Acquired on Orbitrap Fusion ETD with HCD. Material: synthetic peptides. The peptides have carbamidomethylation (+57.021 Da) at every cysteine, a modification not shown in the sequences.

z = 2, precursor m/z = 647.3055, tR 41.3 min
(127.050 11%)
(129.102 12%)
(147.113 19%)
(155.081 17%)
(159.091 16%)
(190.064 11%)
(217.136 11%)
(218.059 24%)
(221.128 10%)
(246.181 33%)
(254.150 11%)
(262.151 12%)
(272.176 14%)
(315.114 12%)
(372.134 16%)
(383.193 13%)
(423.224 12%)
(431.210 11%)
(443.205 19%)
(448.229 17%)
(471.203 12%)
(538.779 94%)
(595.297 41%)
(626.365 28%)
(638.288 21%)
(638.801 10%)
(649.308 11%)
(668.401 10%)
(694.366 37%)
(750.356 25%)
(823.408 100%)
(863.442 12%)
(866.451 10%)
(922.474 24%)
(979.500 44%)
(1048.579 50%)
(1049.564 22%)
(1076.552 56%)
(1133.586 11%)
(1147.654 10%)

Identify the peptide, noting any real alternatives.
CGPGVEVFWSR 99%

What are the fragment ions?
155.081: internal-GP | 159.091: imm W | 190.064: a2 | 218.059: b2 | 254.150: internal-PGV | 262.151: y2 | 315.114: b3 | 372.134: b4 | 383.193: internal-PGVE | 443.205: a5 | 448.229: y3 | 471.203: b5 | 538.779: y9^2 | 595.297: y4 | 694.366: y5 | 823.408: y6 | 922.474: y7 | 979.500: y8 | 1076.552: y9 | 1133.586: y10

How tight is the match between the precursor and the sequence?
Compared with the calculated m/z (647.3059), the error amounts to -0.6 ppm.